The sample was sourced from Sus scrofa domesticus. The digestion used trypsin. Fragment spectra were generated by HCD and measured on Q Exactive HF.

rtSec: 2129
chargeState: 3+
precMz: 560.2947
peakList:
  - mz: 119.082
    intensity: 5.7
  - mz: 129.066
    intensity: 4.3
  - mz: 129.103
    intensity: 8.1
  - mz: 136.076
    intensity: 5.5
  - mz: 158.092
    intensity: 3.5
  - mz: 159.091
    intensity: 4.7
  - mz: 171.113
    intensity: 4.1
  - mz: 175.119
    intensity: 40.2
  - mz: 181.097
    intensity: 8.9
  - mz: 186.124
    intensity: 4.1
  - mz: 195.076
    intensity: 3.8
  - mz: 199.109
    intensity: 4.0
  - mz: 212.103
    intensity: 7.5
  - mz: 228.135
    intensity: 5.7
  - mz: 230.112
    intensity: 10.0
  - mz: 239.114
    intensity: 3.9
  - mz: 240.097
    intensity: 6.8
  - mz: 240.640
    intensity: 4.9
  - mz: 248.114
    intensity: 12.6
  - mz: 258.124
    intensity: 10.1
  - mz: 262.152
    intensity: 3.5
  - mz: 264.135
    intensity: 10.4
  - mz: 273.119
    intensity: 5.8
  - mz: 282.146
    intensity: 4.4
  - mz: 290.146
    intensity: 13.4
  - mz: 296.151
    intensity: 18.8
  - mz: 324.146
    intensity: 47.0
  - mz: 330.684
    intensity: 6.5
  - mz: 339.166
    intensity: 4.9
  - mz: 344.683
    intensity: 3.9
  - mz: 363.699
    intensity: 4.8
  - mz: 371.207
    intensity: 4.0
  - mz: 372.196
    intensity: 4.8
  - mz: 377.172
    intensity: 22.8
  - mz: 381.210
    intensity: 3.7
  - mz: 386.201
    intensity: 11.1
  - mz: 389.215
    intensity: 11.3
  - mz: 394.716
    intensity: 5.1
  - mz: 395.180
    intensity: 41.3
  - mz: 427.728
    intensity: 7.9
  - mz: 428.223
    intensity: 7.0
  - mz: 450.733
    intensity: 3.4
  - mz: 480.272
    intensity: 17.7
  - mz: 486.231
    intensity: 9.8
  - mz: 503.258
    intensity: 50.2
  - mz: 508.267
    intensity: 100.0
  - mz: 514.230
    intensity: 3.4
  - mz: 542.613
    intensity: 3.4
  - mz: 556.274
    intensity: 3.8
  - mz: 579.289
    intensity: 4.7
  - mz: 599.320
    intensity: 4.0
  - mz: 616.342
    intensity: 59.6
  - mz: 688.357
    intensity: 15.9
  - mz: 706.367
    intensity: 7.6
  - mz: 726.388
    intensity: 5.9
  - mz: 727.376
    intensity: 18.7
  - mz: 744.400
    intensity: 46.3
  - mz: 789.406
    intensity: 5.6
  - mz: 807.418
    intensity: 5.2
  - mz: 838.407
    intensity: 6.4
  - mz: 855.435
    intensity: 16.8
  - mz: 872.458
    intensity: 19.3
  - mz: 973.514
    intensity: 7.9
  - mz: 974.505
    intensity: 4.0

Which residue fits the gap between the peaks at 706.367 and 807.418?
The gap is 101.051, which matches threonine (T), residue mass 101.048.

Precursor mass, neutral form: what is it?
The value is 1677.862 Da, the product of (m/z − 1.00728) and 3.

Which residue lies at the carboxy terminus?
The residue is arginine (R).

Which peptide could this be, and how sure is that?
HWAIPTTQQLNVDR
Certainty: 0.99
Also possible: none

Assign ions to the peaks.
175.12: y1
290.15: y2
389.22: y3
503.26: y4
616.34: y5
744.40: y6
872.46: y7
973.51: y8
324.15: b2
395.18: b3
508.27: b4
706.37: b6
807.42: b7
158.09: y1-NH3
273.12: y2-NH3
371.21: y3-H2O
486.23: y4-NH3
599.32: y5-NH3
726.39: y6-H2O
727.38: y6-NH3
363.70: y6-H2O++
855.44: y7-NH3
427.73: y7-H2O++
428.22: y7-NH3++
377.17: b3-H2O
688.36: b6-H2O
344.68: b6-H2O++
789.41: b7-H2O
296.15: a2
480.27: a4
171.11: int PT-CO
181.10: int PT-H2O
199.11: int PT
212.10: int TQ-H2O
228.14: int LN
230.11: int TQ
258.12: int WA
556.27: int PTTQQ
159.09: imm(W)

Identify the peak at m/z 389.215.
m/z 389.215 is identified as y3, representing the last 3 residues (VDR), charge 1+.

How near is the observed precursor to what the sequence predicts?
Expected m/z 560.2935; deviation +2.1 ppm.

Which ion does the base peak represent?
The peak at m/z 508.267 belongs to b4, i.e. the first 4 residues (HWAI), charge 1+.